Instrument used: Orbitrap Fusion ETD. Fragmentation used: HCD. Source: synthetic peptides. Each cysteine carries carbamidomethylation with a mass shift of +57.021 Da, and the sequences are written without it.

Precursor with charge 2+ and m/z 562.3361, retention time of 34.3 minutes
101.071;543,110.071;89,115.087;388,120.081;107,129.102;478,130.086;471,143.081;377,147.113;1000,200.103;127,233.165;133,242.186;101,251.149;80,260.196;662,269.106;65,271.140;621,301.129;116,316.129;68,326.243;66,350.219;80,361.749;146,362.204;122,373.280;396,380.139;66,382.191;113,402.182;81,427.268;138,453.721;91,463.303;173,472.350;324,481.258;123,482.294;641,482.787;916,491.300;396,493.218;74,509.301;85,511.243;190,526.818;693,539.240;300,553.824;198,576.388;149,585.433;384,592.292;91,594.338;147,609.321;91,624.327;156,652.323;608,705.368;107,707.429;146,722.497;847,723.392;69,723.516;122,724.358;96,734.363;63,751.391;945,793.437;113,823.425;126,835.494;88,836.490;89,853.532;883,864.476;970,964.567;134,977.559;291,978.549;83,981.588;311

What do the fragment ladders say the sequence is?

The precursor is at m/z 562.3361, its charge is 2+, and its neutral mass is 1122.658 Da.

y series, C-terminal end first, starting from the mass of water plus a proton (19.018):
y1 147.113: +128.095 = K
y2 260.196: +113.083 = L/I
y3 373.280: +113.084 = L/I
y4 472.350: +99.070 = V
y5 585.433: +113.083 = L/I
y6 722.497: +137.064 = H
y7 853.532: +131.035 = M
y8 981.588: +128.056 = Q
The whole peptide (MH+) lies 142.08 above the last y ion, matching tentatively A + A

From the N-terminus, the b series, with one proton (1.007) as its origin:
b2 143.081: +142.074 = tentatively A + A
b3 271.140: +128.059 = Q
b4 402.182: +131.042 = M
b5 539.240: +137.058 = H
b6 652.323: +113.083 = L/I
b7 751.391: +99.068 = V
b8 864.476: +113.085 = L/I
b9 977.559: +113.083 = L/I
Difference between MH+ less water and the last b ion: 128.10 = K

Result: [142.074 Da]QMHLVLLK, incomplete where a mass is shown. Mass does not tell L from I, so L stands for either.

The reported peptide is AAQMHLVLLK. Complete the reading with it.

The gap of 142.074 is AA, calculated 142.074.
Peptide mass: 1122.658 Da (calculated).

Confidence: very strong, 99%
Peak annotations: 101.071 Imm-Q; 110.071 Imm-H; 115.087 a2; 129.102 y1-H2O; 130.086 y1-NH3; 143.081 b2; 147.113 y1; 200.103 internal AQ; 242.186 y2-H2O; 251.149 internal HL; 260.196 y2; 269.106 internal MH; 271.140 b3; 326.243 internal LVL; 350.219 internal HLV; 361.749 y6 2+; 373.280 y3; 382.191 internal MHL; 402.182 b4; 427.268 y7 2+; 463.303 internal HLVL; 472.350 y4; 481.258 internal MHLV; 482.787 y8-NH3 2+; 491.300 y8 2+; 511.243 a5; 526.818 y9 2+; 539.240 b5; 553.824 p-NH3 2+; 585.433 y5; 624.327 a6; 652.323 b6; 722.497 y6; 723.392 a7; 734.363 b7-NH3; 751.391 b7; 836.490 a8; 853.532 y7; 864.476 b8; 964.567 y8-NH3; 977.559 b9; 978.549 b9 iso1; 981.588 y8